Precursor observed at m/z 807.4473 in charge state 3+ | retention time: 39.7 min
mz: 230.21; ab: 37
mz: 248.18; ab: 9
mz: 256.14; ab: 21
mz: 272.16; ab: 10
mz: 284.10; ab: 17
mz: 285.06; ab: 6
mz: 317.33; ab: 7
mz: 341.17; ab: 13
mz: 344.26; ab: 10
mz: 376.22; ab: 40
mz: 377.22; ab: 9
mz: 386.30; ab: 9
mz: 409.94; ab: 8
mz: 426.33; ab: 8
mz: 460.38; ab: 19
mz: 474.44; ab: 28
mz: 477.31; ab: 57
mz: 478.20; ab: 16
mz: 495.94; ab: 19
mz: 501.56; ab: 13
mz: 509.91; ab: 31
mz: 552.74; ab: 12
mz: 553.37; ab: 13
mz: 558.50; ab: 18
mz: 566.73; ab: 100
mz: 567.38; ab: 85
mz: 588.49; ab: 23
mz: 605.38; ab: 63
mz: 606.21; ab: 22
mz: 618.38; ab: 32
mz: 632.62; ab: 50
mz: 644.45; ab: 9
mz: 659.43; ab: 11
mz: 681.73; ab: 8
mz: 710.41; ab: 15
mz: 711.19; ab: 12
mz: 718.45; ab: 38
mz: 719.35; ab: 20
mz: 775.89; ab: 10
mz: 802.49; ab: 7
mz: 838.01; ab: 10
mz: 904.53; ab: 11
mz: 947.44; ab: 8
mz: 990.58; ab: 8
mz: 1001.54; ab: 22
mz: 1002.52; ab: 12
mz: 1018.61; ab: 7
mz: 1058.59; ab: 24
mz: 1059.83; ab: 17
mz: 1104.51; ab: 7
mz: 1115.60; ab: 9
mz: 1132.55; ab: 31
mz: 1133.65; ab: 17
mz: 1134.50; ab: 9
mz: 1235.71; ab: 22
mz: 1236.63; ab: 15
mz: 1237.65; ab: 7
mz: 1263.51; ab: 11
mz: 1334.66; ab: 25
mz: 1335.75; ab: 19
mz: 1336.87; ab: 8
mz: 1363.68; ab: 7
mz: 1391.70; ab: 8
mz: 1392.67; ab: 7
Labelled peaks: 376.22 = y1, 377.22 = y1 13C, 386.30 = b1, 474.44 = b6++, 477.31 = y2, 478.20 = y2 13C, 501.56 = y6++, 509.91 = b7++, 566.73 = b8++, 605.38 = y3, 606.21 = y3 13C, 632.62 = b9++, 681.73 = b10++, 710.41 = b11++, 718.45 = y4, 719.35 = y4 13C, 802.49 = b5-NH3, 904.53 = y5, 947.44 = b6, 990.58 = a7, 1001.54 = y6, 1002.52 = y6 13C, 1018.61 = b7, 1058.59 = y7, 1115.60 = b8-NH3, 1132.55 = b8, 1133.65 = b8 13C, 1263.51 = b9
Candidate: (+229.16)-RQFASQANMVGPWIQTK(+229.16) (confidence 99%)
Modified residues: a TMT 6/10/11-plex tag on the N-terminus and a TMT 6/10/11-plex tag on K17
Formula: C103[13C]8H176N28[15N]2O28S
Error: +0.0 ppm
Explained intensity: 55%
Cleavages seen: 12 of 16
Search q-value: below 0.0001
From protein: Alpha-actinin-4 (Actn4, P57780)
Residues the ladder does not order: Q2-Q6

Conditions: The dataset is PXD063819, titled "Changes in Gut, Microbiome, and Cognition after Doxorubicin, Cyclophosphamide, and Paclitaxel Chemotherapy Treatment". Taxon: Mus musculus. Digestion protease: trypsin. Data were collected on Orbitrap Eclipse. Fragment tolerance: 0.5 m/z.